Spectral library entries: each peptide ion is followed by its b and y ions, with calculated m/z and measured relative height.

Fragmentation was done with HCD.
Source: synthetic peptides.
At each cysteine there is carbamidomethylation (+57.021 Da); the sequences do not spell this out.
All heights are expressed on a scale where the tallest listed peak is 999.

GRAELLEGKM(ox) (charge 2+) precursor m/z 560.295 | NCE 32
mz:769.420; intensity:999; assignment:b7
mz:826.442; intensity:692; assignment:b8
mz:640.378; intensity:577; assignment:b6
mz:166.053; intensity:538; assignment:y1
mz:954.537; intensity:384; assignment:b9
mz:527.294; intensity:320; assignment:b5
mz:351.170; intensity:256; assignment:y3
mz:414.210; intensity:205; assignment:b4
mz:294.148; intensity:141; assignment:y2
mz:297.152; intensity:90; assignment:y5^2
mz:480.212; intensity:77; assignment:y4
mz:214.130; intensity:51; assignment:b2
mz:593.296; intensity:38; assignment:y5
mz:285.167; intensity:26; assignment:b3
mz:477.772; intensity:26; assignment:b9^2
mz:706.380; intensity:26; assignment:y6
mz:906.460; intensity:13; assignment:y8

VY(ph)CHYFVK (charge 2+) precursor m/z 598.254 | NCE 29
mz:548.720; intensity:999; assignment:y7^2
mz:147.113; intensity:919; assignment:y1
mz:950.327; intensity:889; assignment:b6
mz:853.403; intensity:829; assignment:y6
mz:1049.395; intensity:669; assignment:b7
mz:343.105; intensity:629; assignment:b2
mz:803.258; intensity:589; assignment:b5
mz:1096.432; intensity:549; assignment:y7
mz:246.181; intensity:460; assignment:y2
mz:393.250; intensity:410; assignment:y3
mz:556.313; intensity:410; assignment:y4
mz:640.195; intensity:310; assignment:b4
mz:693.372; intensity:310; assignment:y5
mz:475.667; intensity:270; assignment:b6^2
mz:402.133; intensity:240; assignment:b5^2
mz:503.136; intensity:160; assignment:b3
mz:427.205; intensity:60; assignment:y6^2

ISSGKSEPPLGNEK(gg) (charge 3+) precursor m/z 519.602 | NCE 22
mz:722.357; intensity:999; assignment:y13^2
mz:678.841; intensity:829; assignment:y12^2
mz:434.730; intensity:290; assignment:y7^2
mz:561.263; intensity:290; assignment:y4
mz:201.123; intensity:280; assignment:b2
mz:689.346; intensity:240; assignment:b7
mz:393.703; intensity:220; assignment:b8^2
mz:771.400; intensity:210; assignment:y6
mz:442.230; intensity:190; assignment:b9^2
mz:868.452; intensity:160; assignment:y7
mz:674.347; intensity:130; assignment:y5
mz:261.156; intensity:120; assignment:y1
mz:498.772; intensity:90; assignment:b10^2
mz:786.399; intensity:80; assignment:b8
mz:635.325; intensity:60; assignment:y11^2
mz:386.203; intensity:50; assignment:y6^2
mz:504.241; intensity:50; assignment:y3
mz:648.825; intensity:50; assignment:b13^2
mz:390.198; intensity:40; assignment:y2
mz:345.177; intensity:30; assignment:b4
mz:527.282; intensity:30; assignment:b11^2
mz:584.304; intensity:20; assignment:b12^2
mz:883.452; intensity:20; assignment:b9
mz:1084.527; intensity:20; assignment:y9
mz:281.135; intensity:10; assignment:y4^2
mz:560.304; intensity:10; assignment:b6
mz:606.815; intensity:10; assignment:y10^2
mz:996.536; intensity:10; assignment:b10

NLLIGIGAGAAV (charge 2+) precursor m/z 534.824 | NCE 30
mz:341.218; intensity:999; assignment:b3
mz:189.123; intensity:719; assignment:y2
mz:228.134; intensity:559; assignment:b2
mz:118.086; intensity:480; assignment:y1
mz:809.488; intensity:330; assignment:b9
mz:511.324; intensity:270; assignment:b5
mz:445.241; intensity:240; assignment:y6
mz:624.408; intensity:200; assignment:b6
mz:454.302; intensity:130; assignment:b4
mz:880.525; intensity:130; assignment:b10
mz:615.346; intensity:120; assignment:y8
mz:681.429; intensity:70; assignment:b7
mz:728.430; intensity:60; assignment:y9
mz:752.466; intensity:60; assignment:b8
mz:317.182; intensity:50; assignment:y4

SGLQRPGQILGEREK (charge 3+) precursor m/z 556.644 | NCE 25
mz:618.321; intensity:999; assignment:y5
mz:705.894; intensity:769; assignment:y12^2
mz:469.264; intensity:589; assignment:b9^2
mz:731.405; intensity:589; assignment:y6
mz:412.722; intensity:480; assignment:b8^2
mz:641.865; intensity:340; assignment:y11^2
mz:824.437; intensity:330; assignment:b8
mz:366.206; intensity:250; assignment:y6^2
mz:937.521; intensity:240; assignment:b9
mz:525.806; intensity:220; assignment:b10^2
mz:563.814; intensity:200; assignment:y10^2
mz:762.436; intensity:200; assignment:y13^2
mz:542.305; intensity:180; assignment:b5
mz:258.145; intensity:130; assignment:b3
mz:790.947; intensity:120; assignment:y14^2
mz:422.748; intensity:110; assignment:y7^2
mz:844.489; intensity:110; assignment:y7
mz:761.410; intensity:100; assignment:b14^2
mz:145.061; intensity:70; assignment:b2
mz:561.299; intensity:70; assignment:y4
mz:696.889; intensity:70; assignment:b13^2
mz:309.664; intensity:60; assignment:y5^2
mz:147.113; intensity:50; assignment:y1
mz:432.257; intensity:50; assignment:y3
mz:271.656; intensity:40; assignment:b5^2
mz:386.203; intensity:40; assignment:b4
mz:216.632; intensity:30; assignment:y3^2
mz:618.838; intensity:30; assignment:b12^2
mz:696.379; intensity:30; assignment:b7
mz:1126.621; intensity:30; assignment:y10
mz:1050.605; intensity:20; assignment:b10
mz:348.693; intensity:10; assignment:b7^2

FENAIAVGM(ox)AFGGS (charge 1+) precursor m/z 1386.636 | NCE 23
mz:1281.593; intensity:999; assignment:b13
mz:1167.550; intensity:959; assignment:b11
mz:1020.482; intensity:749; assignment:b10
mz:802.409; intensity:599; assignment:b8
mz:949.445; intensity:500; assignment:b9
mz:1224.572; intensity:440; assignment:b12
mz:585.234; intensity:260; assignment:y6
mz:812.361; intensity:180; assignment:y9
mz:745.388; intensity:150; assignment:b7
mz:642.255; intensity:140; assignment:y7
mz:741.324; intensity:130; assignment:y8

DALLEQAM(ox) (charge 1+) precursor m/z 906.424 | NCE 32
mz:300.155; intensity:999; assignment:b3
mz:237.090; intensity:509; assignment:y2
mz:166.053; intensity:380; assignment:y1
mz:413.239; intensity:300; assignment:b4
mz:187.071; intensity:220; assignment:b2
mz:365.149; intensity:200; assignment:y3
mz:542.282; intensity:170; assignment:b5
mz:741.378; intensity:110; assignment:b7
mz:607.276; intensity:70; assignment:y5
mz:494.192; intensity:50; assignment:y4
mz:670.341; intensity:50; assignment:b6

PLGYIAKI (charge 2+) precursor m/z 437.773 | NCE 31
mz:132.102; intensity:999; assignment:y1
mz:260.197; intensity:929; assignment:y2
mz:431.229; intensity:929; assignment:b4
mz:664.403; intensity:859; assignment:y6
mz:211.144; intensity:649; assignment:b2
mz:331.234; intensity:609; assignment:y3
mz:268.166; intensity:569; assignment:b3
mz:777.487; intensity:539; assignment:y7
mz:544.313; intensity:310; assignment:b5
mz:615.350; intensity:230; assignment:b6
mz:444.318; intensity:200; assignment:y4
mz:743.445; intensity:100; assignment:b7
mz:607.381; intensity:80; assignment:y5

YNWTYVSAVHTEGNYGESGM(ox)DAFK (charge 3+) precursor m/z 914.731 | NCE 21
mz:1140.000; intensity:999; assignment:y21^2
mz:1233.039; intensity:859; assignment:y22^2
mz:1089.476; intensity:729; assignment:y20^2
mz:958.410; intensity:679; assignment:y18^2
mz:1007.944; intensity:659; assignment:y19^2
mz:278.114; intensity:579; assignment:b2
mz:914.894; intensity:260; assignment:y17^2
mz:464.193; intensity:230; assignment:b3
mz:1290.061; intensity:190; assignment:y23^2
mz:957.398; intensity:160; assignment:y9
mz:565.241; intensity:120; assignment:b4
mz:986.429; intensity:120; assignment:b17^2
mz:893.397; intensity:110; assignment:b15^2
mz:771.334; intensity:100; assignment:y7
mz:829.841; intensity:100; assignment:y15^2
mz:879.375; intensity:90; assignment:y16^2
mz:728.304; intensity:80; assignment:b5
mz:684.302; intensity:70; assignment:y6

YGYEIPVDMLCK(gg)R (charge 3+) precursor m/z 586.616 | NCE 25
mz:566.784; intensity:999; assignment:y8^2
mz:577.287; intensity:420; assignment:y3
mz:623.326; intensity:310; assignment:y9^2
mz:1132.560; intensity:290; assignment:y8
mz:936.439; intensity:270; assignment:y6
mz:626.282; intensity:250; assignment:b5
mz:797.889; intensity:240; assignment:y12^2
mz:690.372; intensity:230; assignment:y4
mz:937.430; intensity:230; assignment:b8
mz:221.092; intensity:220; assignment:b2
mz:769.379; intensity:210; assignment:y11^2
mz:513.198; intensity:120; assignment:b4
mz:687.847; intensity:100; assignment:y10^2
mz:821.412; intensity:100; assignment:y5
mz:1068.471; intensity:100; assignment:b9
mz:411.210; intensity:90; assignment:y5^2
mz:822.403; intensity:90; assignment:b7
mz:723.335; intensity:80; assignment:b6
mz:345.689; intensity:70; assignment:y4^2
mz:384.155; intensity:70; assignment:b3
mz:468.723; intensity:70; assignment:y6^2
mz:417.257; intensity:50; assignment:y2
mz:175.119; intensity:40; assignment:y1
mz:1035.507; intensity:40; assignment:y7
mz:289.147; intensity:20; assignment:y3^2